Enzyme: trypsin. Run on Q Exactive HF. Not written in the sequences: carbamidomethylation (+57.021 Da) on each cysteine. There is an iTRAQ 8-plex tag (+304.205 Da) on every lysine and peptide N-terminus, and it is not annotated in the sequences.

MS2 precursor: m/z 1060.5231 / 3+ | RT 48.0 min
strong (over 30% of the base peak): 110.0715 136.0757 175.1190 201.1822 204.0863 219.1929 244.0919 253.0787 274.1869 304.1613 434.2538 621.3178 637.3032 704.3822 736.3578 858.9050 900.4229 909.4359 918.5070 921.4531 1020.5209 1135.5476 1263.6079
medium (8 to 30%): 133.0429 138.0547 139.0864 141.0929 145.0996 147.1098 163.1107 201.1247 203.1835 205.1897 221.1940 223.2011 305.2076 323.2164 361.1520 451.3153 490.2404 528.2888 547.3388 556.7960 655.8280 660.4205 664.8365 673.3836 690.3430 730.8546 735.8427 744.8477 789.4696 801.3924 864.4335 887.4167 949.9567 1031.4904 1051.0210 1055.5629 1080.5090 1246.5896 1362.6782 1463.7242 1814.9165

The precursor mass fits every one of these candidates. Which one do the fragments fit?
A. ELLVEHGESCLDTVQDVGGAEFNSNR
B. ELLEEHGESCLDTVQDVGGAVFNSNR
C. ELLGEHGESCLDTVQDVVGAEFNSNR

The answer is B, ELLEEHGESCLDTVQDVGGAVFNSNR. Matching the b and y ions to the spectrum gives 6 for A, 25 for B and 6 for C.

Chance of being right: 0.90
Fragment assignments: H immonium 110.0715, C(cam) immonium 133.0429, y(1) 175.1190, internal TV 201.1247, internal QD 244.0919, internal SCL 361.1520, b(1) 434.2538, y(4) 490.2404, b(6)²⁺ 528.2888, b(2) 547.3388, b(7)²⁺ 556.7960, b(8)²⁺ 621.3178, y(5) 637.3032, b(9)-H2O²⁺ 655.8280, b(3) 660.4205, b(9)²⁺ 664.8365, b(10)-H2O²⁺ 735.8427, b(10)²⁺ 744.8477, b(4) 789.4696, b(11)²⁺ 801.3924, b(12)²⁺ 858.9050, y(8) 864.4335, b(13)-H2O²⁺ 900.4229, b(13)²⁺ 909.4359, b(5) 918.5070, y(9) 921.4531, b(14)-H2O²⁺ 949.9567, y(10) 1020.5209, b(6) 1055.5629, b(16)²⁺ 1080.5090, y(11) 1135.5476, y(12)-NH3 1246.5896, y(12) 1263.6079, y(13) 1362.6782, y(14) 1463.7242